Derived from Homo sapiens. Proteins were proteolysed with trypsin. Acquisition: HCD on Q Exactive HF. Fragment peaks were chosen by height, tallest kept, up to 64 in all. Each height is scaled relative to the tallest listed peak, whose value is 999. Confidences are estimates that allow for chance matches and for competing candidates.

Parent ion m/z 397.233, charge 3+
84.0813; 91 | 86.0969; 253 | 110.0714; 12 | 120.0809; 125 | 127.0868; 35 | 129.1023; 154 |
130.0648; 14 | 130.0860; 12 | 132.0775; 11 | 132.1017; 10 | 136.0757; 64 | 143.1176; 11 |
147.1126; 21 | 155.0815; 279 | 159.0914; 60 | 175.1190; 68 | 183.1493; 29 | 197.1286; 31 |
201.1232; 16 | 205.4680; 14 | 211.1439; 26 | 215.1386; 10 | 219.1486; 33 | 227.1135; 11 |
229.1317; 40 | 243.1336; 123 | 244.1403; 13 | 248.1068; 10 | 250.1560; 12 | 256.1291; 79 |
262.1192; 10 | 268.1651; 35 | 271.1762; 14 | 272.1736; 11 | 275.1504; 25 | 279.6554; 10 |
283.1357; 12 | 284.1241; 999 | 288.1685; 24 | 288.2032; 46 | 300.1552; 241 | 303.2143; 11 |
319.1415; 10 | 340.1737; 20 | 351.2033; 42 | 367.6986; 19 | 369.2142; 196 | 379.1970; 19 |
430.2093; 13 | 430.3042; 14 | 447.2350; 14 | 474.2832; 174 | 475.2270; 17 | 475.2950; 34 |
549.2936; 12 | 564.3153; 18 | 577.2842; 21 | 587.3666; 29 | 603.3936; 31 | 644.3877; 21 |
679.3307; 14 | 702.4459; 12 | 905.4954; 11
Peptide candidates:
- (+57.02)-VKNFGIWLR (0.55)
- VK(+57.02)NFGIWLR (0.20)
- none of these (0.25)
The fragments leave the site open.
Observed mass: 1188.677 Da
Fragment matches under the best match: imm. K-NH3 (84.0813) | imm. L/I (86.0969) | imm. F (120.0809) | a1 (129.1023) | imm. W (159.0914) | y1 (175.1190) | y3-NH3(2+) (229.1317) | b2-NH3 (268.1651) | y2-NH3 (271.1762) | y2 (288.2032) | internal NFG (319.1415) | internal KNFG (447.2350) | y3 (474.2832) | y4 (587.3666) | y5 (644.3877) | y7 (905.4954)